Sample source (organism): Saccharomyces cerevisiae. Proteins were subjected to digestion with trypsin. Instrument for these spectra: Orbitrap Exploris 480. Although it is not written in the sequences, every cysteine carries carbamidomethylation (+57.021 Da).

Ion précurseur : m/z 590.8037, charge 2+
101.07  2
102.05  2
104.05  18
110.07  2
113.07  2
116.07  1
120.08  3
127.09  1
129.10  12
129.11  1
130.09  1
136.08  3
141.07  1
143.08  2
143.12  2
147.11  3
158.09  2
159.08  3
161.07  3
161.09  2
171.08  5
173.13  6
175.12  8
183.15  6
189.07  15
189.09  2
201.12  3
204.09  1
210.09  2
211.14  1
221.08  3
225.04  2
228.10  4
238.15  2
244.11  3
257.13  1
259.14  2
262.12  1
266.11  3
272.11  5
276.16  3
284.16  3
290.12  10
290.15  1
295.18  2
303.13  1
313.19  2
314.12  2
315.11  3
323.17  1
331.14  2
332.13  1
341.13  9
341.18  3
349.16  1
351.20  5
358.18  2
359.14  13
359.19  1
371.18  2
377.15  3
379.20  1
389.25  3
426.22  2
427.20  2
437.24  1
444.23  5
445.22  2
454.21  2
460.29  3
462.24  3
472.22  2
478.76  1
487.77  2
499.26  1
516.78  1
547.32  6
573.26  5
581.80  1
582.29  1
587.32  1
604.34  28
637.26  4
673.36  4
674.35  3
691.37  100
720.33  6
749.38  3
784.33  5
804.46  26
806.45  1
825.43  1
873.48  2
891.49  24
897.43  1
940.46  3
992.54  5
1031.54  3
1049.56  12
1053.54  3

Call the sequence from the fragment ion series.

The neutral mass is 1179.593 Da for the 2+ precursor at m/z 590.8037.

y series, C-terminal residue first, counted from water plus a proton (19.018):
y1 175.12: +156.10 = R
y2 276.16: +101.04 = T
y3 389.25: +113.09 = L/I
y4 460.29: +71.04 = A
y5 547.32: +87.03 = S
y6 604.34: +57.02 = G
y7 691.37: +87.03 = S
y8 804.46: +113.09 = L/I
y9 891.49: +87.03 = S
y10 992.54: +101.05 = T
y11 1049.56: +57.02 = G
Step from the final y ion to the whole peptide (MH+): 131.04 = M

b ions: N-terminus first, starting mass one proton (1.007):
b2 189.07: +188.06 = possibly G + M, or S + T (order not shown)
b3 290.12: +101.05 = T
b4 377.15: +87.03 = S

So the match is MGTSISGSALTR, and its mass works out to 1179.592 Da. The mass differences alone cannot distinguish L from I.

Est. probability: 99%
Peak identities:
y7: 691.37
y6: 604.34
y8: 804.46
y9: 891.49
imm. M: 104.05
b2: 189.07
b4-18: 359.14
y11: 1049.56
b3: 290.12
y1: 175.12
y5: 547.32
internal SI-28: 173.13
y10: 992.54
b3-18: 272.11
internal TS-18: 171.08
y7-18: 673.36
y4: 460.29
y3: 389.25
internal SI: 201.12
internal GT: 159.08
b4: 377.15
y7-17: 674.35
a2: 161.07
y2: 276.16
internal TS-28: 161.09
b5-18: 472.22
y1-17: 158.09
y10-18(2+): 487.77
internal TS: 189.09
y2-17: 259.14
y9-18: 873.48
precursor-17(2+): 582.29
internal GT-18: 141.07
imm. R: 129.11
internal SGSA: 303.13
y9-18(2+): 437.24
y6-17: 587.32
a3: 262.12
internal GTSI: 359.19
a4: 349.16
precursor-18(2+): 581.80